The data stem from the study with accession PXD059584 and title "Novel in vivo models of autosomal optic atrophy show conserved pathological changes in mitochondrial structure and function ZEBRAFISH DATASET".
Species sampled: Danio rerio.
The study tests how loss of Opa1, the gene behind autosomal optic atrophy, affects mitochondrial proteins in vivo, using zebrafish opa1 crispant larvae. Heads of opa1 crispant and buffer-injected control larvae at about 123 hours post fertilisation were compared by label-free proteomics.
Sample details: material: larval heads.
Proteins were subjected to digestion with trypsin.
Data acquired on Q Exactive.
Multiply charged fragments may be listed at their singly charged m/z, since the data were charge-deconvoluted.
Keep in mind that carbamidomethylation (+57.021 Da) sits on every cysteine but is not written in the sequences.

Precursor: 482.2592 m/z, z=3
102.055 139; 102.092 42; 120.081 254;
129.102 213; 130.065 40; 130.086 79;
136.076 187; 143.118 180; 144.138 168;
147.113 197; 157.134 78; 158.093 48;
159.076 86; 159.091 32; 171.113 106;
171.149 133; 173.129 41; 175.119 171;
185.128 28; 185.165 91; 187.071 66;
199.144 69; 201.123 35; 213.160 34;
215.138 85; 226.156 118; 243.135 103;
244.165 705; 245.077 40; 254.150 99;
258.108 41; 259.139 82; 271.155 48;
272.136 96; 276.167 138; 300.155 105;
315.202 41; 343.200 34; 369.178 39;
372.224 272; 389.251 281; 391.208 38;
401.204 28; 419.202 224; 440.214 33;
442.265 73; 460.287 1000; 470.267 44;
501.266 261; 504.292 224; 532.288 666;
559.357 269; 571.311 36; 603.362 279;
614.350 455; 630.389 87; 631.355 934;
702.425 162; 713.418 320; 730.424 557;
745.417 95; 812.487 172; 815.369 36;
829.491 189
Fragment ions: [(175.12, "y1"), (276.17, "y2"), (389.25, "y3"), (460.29, "y4"), (559.36, "y5"), (630.39, "y6"), (745.42, "y7"), (159.08, "b2"), (401.20, "b4"), (571.31, "b6"), (815.37, "b8"), (158.09, "y1-NH3"), (259.14, "y2-NH3"), (372.22, "y3-NH3"), (254.15, "b3-H2O"), (440.21, "b5-H2O"), (244.17, "a3"), (300.16, "internal LEG"), (102.06, "Imm-E")]
Proposed peptide: ASLEGLEDAVALTR, probability 99%
Calculated monoisotopic mass: 1443.7569 Da | Precursor mass error: -0.8 ppm | Explained intensity: 34% | Bonds covered: 10 of 13 | Organism: Danio rerio | Measured neutral mass: 1443.756 Da | Residues the ladder does not order: A1-S2, L3-E4, G5-L6